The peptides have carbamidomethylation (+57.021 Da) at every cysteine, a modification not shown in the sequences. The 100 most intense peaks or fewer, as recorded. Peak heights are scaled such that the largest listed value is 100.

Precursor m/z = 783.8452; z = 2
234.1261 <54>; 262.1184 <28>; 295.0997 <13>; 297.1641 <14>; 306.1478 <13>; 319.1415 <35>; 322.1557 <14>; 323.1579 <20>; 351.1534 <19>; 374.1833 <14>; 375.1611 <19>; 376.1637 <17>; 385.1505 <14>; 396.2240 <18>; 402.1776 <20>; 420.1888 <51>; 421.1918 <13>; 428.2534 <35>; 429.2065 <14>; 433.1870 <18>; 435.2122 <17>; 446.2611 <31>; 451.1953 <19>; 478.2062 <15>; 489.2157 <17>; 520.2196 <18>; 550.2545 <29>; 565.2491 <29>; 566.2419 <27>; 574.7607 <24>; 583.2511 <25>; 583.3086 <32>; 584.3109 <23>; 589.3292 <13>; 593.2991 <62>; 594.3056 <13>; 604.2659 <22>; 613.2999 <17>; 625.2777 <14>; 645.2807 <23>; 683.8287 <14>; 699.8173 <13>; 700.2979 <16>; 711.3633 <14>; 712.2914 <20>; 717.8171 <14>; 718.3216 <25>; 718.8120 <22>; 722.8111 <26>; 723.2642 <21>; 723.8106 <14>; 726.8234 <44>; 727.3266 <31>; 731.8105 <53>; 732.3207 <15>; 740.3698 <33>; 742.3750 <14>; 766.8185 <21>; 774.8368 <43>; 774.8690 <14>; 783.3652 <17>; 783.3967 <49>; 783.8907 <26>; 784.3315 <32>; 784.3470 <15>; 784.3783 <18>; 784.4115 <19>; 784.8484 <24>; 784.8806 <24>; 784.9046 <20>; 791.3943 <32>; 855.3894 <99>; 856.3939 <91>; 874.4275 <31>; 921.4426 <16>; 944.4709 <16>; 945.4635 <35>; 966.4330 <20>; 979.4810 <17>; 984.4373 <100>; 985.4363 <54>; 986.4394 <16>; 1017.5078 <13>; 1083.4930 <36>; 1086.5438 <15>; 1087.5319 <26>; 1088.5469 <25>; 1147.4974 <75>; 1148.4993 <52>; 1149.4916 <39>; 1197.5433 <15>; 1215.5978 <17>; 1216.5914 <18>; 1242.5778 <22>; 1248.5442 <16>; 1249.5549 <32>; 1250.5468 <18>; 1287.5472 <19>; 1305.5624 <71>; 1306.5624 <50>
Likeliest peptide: NFGTYEDFM(+15.99)EGLK [0.99]
Formula: C70H99N15O24S; Monoisotopic mass: 1565.6708 Da; Explained intensity: 49%; Bonds covered: 9 of 12; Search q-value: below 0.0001; Order taken from the database: E10-K13
Identified fragments: y4 (446.2611) | y5 (593.2991) | y6 (740.3698) | y7 (855.3894) | y8 (984.4373) | y9 (1147.4974) | y10 (1248.5442) | y11 (1305.5624) | y12(2+) (726.8234) | b2 (262.1184) | b3 (319.1415) | b4 (420.1888) | b5 (583.2511) | b6 (712.2914) | y4-18 (428.2534) | y7-64 (791.3943) | y8-18 (966.4330) | y9-64 (1083.4930) | y11-18 (1287.5472) | y12-18(2+) (717.8171) | y12-17(2+) (718.3216) | b4-18 (402.1776) | b5-18 (565.2491) | a2 (234.1261) | precursor-18(2+) (774.8368) | b4 iso1 (421.1918) | y5 iso1 (594.3056) | y12(2+) iso1 (727.3266) | y7 iso1 (856.3939) | y8 iso1 (985.4363) | y8 iso2 (986.4394) | y9 iso1 (1148.4993) | y11 iso1 (1306.5624)

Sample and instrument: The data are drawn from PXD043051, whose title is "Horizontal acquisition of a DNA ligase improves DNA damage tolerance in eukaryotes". The sample was obtained from Adineta vaga. Peptides were generated by digestion with trypsin. The data come from timsTOF Pro.